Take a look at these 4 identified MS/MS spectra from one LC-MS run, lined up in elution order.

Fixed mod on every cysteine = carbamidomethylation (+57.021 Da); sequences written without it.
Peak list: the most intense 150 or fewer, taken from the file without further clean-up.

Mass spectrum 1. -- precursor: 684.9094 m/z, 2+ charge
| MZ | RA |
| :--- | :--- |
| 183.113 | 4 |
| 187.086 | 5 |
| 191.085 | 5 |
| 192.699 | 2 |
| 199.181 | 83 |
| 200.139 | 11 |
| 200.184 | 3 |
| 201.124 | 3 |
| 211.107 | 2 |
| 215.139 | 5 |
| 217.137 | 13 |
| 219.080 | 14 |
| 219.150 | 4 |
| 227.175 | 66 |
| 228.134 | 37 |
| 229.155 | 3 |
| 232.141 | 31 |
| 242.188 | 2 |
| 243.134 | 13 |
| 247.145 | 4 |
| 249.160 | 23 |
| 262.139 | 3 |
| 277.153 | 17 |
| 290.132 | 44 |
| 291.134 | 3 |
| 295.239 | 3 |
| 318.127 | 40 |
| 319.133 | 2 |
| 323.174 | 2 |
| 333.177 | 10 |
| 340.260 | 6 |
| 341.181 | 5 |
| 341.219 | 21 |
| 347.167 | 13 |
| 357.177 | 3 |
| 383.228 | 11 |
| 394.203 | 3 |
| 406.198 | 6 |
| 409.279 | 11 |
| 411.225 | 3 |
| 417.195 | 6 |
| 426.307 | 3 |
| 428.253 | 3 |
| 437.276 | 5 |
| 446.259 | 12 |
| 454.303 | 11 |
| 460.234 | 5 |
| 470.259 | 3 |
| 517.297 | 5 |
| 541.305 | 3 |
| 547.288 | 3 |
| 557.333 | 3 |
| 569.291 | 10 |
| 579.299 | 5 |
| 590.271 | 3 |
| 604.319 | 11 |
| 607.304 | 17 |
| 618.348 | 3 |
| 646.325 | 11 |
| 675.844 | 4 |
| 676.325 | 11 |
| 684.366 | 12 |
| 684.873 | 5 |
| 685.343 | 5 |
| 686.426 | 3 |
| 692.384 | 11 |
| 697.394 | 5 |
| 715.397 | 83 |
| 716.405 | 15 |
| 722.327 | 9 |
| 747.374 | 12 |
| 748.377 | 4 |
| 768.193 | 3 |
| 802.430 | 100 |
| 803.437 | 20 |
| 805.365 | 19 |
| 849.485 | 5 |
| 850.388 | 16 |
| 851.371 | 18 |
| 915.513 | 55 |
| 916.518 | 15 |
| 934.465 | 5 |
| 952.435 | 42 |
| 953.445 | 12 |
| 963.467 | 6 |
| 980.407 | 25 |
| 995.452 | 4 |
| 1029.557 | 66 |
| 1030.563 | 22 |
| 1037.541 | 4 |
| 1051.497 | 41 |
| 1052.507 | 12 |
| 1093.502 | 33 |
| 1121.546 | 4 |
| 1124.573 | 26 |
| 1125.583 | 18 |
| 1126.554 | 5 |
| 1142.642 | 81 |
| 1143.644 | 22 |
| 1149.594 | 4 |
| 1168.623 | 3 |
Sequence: LILNLSPTALADK
Posterior probability: 0.99
Other contenders: none
Error: +1.3 ppm; Matched intensity: 52%; Cleavages seen: 10 of 12; Source protein: E3 ubiquitin-protein ligase UBR4 (UBR4, Q5T4S7); Organism: Homo sapiens
Peak identities: LS-18 internal 183.113, a(2) 199.181, LN-28 internal 200.139, a(2) isotope 200.184, LS internal 201.124, b(2) 227.175, LN internal 228.134, y(2) 262.139, y(3) 333.177, b(3) 340.260, ILN internal 341.219, SPTA internal 357.177, PTAL internal 383.228, a(4) 426.307, y(4)-18 428.253, b(4)-17 437.276, y(4) 446.259, b(4) 454.303, y(5) 517.297, PTALAD internal 569.291, y(6) 618.348, y(7)-18 697.394, y(7) 715.397, y(7) isotope 716.405, y(8) 802.430, y(8) isotope 803.437, y(9) 915.513, y(9) isotope 916.518, y(10) 1029.557, y(10) isotope 1030.563, y(11) 1142.642, y(11) isotope 1143.644

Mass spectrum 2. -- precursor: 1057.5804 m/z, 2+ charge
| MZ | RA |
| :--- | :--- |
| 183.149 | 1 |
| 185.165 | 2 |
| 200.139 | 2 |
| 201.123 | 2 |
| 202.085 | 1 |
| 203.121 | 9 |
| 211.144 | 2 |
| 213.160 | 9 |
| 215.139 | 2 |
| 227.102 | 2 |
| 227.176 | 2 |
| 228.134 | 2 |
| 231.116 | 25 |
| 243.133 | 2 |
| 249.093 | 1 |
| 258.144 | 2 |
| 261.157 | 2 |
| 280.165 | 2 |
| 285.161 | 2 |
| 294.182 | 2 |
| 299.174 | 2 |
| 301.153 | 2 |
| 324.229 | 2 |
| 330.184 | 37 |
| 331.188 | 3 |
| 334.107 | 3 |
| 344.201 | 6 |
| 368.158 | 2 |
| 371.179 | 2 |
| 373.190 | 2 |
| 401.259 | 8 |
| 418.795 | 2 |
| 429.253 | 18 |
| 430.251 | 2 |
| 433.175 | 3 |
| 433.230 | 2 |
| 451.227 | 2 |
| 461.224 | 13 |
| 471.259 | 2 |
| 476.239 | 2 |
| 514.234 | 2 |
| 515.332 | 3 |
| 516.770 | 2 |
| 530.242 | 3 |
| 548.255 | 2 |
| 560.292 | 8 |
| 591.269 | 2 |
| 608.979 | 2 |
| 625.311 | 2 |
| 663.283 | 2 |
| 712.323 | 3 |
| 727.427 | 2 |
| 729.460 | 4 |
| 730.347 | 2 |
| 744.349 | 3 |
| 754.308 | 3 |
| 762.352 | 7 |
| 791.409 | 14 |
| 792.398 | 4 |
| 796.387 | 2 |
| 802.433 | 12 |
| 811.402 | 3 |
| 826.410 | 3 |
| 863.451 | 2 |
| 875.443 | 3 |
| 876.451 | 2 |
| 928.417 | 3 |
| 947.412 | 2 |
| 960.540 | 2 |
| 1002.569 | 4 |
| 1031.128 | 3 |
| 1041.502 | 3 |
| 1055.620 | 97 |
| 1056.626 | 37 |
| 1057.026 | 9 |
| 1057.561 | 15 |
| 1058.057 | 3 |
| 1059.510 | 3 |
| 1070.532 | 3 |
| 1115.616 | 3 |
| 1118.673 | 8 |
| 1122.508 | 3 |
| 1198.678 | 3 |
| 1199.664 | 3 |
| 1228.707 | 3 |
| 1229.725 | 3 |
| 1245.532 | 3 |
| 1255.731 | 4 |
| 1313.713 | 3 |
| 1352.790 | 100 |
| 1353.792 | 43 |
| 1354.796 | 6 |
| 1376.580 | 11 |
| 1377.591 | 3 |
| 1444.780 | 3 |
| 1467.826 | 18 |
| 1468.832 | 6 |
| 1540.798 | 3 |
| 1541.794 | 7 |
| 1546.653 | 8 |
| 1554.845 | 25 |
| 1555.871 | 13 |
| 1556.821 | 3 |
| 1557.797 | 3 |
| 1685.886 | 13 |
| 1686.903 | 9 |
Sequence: VMVVMSDPSIPSAATLINIR
Posterior probability: 0.99
Other contenders: none
Error: +8.8 ppm; Matched intensity: 66%; Cleavages seen: 10 of 19
Peak identities: IP-28 internal 183.149, IN-28 internal 200.139, SI internal 201.123, a(2) 203.121, IP internal 211.144, TL internal 215.139, LI internal 227.176, IN internal 228.134, b(2) 231.116, b(3) 330.184, b(3) isotope 331.188, MSD internal 334.107, a(4) 401.259, b(4) 429.253, VMSD internal 433.175, MVVM internal 461.224, y(4) 515.332, b(5) 560.292, y(6) 729.460, b(7) 762.352, b(9)-18 928.417, b(10)-18 1041.502, y(10) 1055.620, y(10) isotope 1056.626, y(12) 1255.731, y(13) 1352.790, y(13) isotope 1353.792, y(13) 2nd isotope 1354.796, y(14) 1467.826, y(14) isotope 1468.832, y(15) 1554.845, y(16) 1685.886, y(16) isotope 1686.903

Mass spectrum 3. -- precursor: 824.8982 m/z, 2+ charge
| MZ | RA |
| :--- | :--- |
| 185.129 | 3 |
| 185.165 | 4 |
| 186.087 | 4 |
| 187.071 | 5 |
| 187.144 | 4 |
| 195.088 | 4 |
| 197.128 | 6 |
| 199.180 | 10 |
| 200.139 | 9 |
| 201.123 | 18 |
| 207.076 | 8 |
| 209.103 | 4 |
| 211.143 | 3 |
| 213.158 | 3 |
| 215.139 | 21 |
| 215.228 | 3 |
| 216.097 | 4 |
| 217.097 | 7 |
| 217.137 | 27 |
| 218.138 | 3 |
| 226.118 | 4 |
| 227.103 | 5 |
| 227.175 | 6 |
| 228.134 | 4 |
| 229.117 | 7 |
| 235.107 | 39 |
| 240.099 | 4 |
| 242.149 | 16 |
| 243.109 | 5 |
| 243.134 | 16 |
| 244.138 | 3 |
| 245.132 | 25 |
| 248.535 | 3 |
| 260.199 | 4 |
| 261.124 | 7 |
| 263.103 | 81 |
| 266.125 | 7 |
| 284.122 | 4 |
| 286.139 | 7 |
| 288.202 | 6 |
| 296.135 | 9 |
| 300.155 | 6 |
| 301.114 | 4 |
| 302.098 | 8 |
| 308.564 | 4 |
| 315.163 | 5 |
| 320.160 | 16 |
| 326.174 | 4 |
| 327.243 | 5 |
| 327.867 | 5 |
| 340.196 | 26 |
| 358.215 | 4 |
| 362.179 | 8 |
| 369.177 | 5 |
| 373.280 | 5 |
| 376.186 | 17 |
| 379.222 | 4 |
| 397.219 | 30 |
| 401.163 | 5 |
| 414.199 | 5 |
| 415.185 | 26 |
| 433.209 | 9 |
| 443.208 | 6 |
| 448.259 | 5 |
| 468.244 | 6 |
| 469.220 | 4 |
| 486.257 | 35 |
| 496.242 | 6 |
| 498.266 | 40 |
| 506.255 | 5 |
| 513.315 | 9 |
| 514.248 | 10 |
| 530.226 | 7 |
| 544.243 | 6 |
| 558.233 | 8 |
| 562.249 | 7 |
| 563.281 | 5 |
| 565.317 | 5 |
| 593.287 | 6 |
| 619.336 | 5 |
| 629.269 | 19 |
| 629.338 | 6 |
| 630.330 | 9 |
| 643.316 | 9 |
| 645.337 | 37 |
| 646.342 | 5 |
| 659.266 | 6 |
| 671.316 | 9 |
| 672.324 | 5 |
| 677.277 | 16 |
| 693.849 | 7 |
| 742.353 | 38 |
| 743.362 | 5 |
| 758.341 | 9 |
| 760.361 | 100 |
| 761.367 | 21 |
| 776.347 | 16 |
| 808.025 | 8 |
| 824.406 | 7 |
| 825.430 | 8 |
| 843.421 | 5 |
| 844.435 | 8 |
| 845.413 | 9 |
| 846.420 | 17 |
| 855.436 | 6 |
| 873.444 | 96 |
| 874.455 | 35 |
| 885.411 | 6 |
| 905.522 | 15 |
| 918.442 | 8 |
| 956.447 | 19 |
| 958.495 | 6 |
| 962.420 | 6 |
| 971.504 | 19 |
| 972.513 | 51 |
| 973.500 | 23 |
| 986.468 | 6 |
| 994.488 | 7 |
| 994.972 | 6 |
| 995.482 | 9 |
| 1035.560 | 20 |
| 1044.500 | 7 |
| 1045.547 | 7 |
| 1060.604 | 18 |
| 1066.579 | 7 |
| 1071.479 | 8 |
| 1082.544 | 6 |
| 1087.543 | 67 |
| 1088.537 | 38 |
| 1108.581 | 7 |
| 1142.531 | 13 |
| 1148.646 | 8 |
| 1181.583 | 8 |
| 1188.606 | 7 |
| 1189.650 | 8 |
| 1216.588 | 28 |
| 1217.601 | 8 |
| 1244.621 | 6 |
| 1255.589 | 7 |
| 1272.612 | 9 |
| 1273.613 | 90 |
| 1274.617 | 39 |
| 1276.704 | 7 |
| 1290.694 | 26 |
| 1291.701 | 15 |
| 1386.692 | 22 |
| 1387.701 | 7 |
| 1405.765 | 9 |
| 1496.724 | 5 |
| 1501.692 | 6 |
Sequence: FDLGQ[Deamidated]DVIDFTGHAL
Posterior probability: 0.99
Other contenders: none
Error: +2.3 ppm; Matched intensity: 56%; Cleavages seen: 11 of 14
Peak identities: y(2)-18 185.129, VI-28 internal 185.165, GQ[Deamidated] internal 187.071, GH internal 195.088, DL-28 internal 201.123, HA internal 209.103, VI internal 213.158, DL internal 229.117, a(2) 235.107, b(2) 263.103, GHA internal 266.125, DLG internal 286.139, TGH internal 296.135, LGQ[Deamidated] internal 300.155, GQ[Deamidated]D internal 302.098, y(3) 340.196, b(3) 376.186, y(4) 397.219, GQ[Deamidated]DV internal 401.163, DLGQ[Deamidated] internal 415.185, b(4) 433.209, y(5) 498.266, b(5)-18 544.243, b(5) 562.249, y(6) 645.337, y(6) isotope 646.342, b(6)-18 659.266, b(6) 677.277, y(13)^2 693.849, y(7)-18 742.353, y(7)-18 isotope 743.362, b(7)-18 758.341, y(7) 760.361, y(7) isotope 761.367, b(7) 776.347, y(8)-18 855.436, y(8) 873.444, y(8) isotope 874.455, y(9) 972.513, y(10) 1087.543, y(10) isotope 1088.537, y(11) 1216.588, y(11) isotope 1217.601, y(12)-18 1255.589, y(12) 1273.613, y(12) isotope 1274.617, y(13) 1386.692, y(13) isotope 1387.701

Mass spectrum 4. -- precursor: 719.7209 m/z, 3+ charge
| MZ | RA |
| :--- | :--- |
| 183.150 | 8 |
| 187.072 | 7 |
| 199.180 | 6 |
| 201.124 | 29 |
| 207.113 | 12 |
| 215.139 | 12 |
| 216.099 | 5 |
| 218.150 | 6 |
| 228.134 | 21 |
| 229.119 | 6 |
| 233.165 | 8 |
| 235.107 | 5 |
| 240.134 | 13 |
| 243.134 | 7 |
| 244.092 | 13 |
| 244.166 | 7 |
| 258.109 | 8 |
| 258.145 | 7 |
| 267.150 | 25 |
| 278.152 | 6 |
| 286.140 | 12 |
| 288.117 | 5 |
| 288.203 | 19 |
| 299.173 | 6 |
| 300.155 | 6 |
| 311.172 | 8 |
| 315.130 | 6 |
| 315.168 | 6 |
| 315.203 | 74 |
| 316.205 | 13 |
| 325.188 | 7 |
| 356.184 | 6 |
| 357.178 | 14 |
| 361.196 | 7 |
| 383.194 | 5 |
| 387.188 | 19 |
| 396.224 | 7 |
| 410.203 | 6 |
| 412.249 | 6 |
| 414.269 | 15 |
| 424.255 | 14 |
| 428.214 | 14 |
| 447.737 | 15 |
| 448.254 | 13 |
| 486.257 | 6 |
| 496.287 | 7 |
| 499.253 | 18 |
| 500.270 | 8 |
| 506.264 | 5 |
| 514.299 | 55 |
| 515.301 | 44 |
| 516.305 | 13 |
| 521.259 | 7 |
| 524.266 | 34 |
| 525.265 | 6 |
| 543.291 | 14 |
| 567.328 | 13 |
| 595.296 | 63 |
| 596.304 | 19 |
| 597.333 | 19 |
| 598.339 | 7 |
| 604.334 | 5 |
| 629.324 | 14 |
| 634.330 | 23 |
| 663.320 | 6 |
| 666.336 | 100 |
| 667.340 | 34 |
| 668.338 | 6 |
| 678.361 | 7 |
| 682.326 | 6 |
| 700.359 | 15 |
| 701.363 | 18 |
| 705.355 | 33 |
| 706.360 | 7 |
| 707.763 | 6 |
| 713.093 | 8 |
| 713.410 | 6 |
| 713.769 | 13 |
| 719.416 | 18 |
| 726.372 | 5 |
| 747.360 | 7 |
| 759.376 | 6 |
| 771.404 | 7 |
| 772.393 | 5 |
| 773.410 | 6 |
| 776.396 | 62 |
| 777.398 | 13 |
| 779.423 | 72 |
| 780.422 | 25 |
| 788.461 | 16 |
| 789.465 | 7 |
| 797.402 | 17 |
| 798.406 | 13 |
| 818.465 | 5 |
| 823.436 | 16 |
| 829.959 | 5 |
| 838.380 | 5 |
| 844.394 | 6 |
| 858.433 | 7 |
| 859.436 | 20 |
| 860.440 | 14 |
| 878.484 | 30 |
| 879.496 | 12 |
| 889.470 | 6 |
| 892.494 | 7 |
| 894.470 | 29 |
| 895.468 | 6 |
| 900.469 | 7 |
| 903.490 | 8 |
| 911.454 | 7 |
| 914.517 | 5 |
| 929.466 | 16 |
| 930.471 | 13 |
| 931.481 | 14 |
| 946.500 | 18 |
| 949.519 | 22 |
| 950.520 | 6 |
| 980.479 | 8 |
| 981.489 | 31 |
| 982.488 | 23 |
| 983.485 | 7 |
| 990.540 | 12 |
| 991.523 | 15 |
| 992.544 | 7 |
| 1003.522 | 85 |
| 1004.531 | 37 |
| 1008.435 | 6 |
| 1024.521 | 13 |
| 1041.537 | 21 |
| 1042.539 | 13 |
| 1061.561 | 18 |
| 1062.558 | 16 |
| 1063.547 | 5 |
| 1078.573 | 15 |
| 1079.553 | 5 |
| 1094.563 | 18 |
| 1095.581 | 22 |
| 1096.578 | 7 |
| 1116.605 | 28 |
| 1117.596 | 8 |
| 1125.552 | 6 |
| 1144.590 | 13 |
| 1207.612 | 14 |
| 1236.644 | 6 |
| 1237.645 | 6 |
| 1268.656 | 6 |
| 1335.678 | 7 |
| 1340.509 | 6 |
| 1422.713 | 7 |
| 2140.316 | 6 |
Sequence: AAGDLAPINAFIGGLAAQEVMK
Posterior probability: 0.99
Other contenders: none
Error: +5.0 ppm; Matched intensity: 28%; Cleavages seen: 14 of 21; Source protein: Ubiquitin-like modifier-activating enzyme 1 (UBA1, P22314); Organism: Homo sapiens
Peak identities: IGG internal 228.134, AGD internal 244.092, y(2) 278.152, GDL internal 286.140, INA internal 299.173, DLA internal 300.155, b(4) 315.130, PIN internal 325.188, QEV internal 357.178, APIN internal 396.224, b(5)-18 410.203, b(5) 428.214, b(6) 499.253, y(4) 506.264, PINAF internal 543.291, y(5) 634.330, y(6) 705.355, y(6) isotope 706.360, y(7)-17 759.376, y(7) 776.396, y(7) isotope 777.398, b(9) 823.436, y(16)^2 829.959, y(8) 889.470, b(10) 894.470, b(10) isotope 895.468, y(9)-17 929.466, y(9)-17 isotope 930.471, y(9)-17 2nd isotope 931.481, y(9) 946.500, y(10) 1003.522, y(10) isotope 1004.531, b(11)-17 1024.521, b(11) 1041.537, b(11) isotope 1042.539, y(11) 1116.605, b(14) 1268.656
Likely also present: FFSEAVIEGLASDGGLFVPAK (3+), giving y(2) 218.150, y(3) 315.203, y(4) 414.269, y(8) 788.461, y(9) 903.490, y(11) 1061.561

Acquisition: The sample comes from Homo sapiens. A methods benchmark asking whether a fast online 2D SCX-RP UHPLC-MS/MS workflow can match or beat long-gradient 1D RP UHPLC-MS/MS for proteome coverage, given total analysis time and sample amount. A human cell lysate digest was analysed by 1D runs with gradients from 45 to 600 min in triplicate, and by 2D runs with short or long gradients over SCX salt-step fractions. Recorded for this sample: run type: fraction series; material: cell lysate tryptic digest; method: 2D SCX-RP UHPLC-MS/MS, long gradients; fraction: SCX 20 mM salt step. The technique used to fragment the peptides was HCD.